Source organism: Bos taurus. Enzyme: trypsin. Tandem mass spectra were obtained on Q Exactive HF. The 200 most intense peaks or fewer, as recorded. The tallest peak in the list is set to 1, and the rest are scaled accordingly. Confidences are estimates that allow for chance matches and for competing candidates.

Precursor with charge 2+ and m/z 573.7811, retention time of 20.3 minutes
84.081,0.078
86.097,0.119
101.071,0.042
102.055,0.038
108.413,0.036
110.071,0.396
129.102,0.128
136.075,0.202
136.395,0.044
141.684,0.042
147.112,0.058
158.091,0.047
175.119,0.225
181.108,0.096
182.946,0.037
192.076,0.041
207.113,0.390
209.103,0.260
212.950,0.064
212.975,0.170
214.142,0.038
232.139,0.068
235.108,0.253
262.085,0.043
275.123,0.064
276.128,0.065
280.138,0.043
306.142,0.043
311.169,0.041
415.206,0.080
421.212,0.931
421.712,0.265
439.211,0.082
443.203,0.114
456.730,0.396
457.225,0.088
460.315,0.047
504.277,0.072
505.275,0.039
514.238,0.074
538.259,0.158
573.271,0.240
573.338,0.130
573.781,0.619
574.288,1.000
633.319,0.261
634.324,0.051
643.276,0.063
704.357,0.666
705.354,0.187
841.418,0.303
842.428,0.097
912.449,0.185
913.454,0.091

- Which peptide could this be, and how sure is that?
  1. AYAHAEESIR: almost certain, 99%

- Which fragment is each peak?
  421.212: y7^2
704.357: y6
573.781: precursor^2
110.071: imm(H)
456.730: y8^2
207.113: a2
841.418: y7
421.712: y7^2 iso1
633.319: y5
209.103: internal AH
235.108: b2
175.119: y1
136.075: imm(Y)
912.449: y8
538.259: y9^2
86.097: imm(L/I)
443.203: b4
842.428: y7 iso1
181.108: internal AH-CO
913.454: y8 iso1
415.206: a4
514.238: b5
504.277: y4
643.276: b6
634.324: y5 iso1
158.091: y1-NH3
306.142: b3
280.138: internal AHA
102.055: imm(E)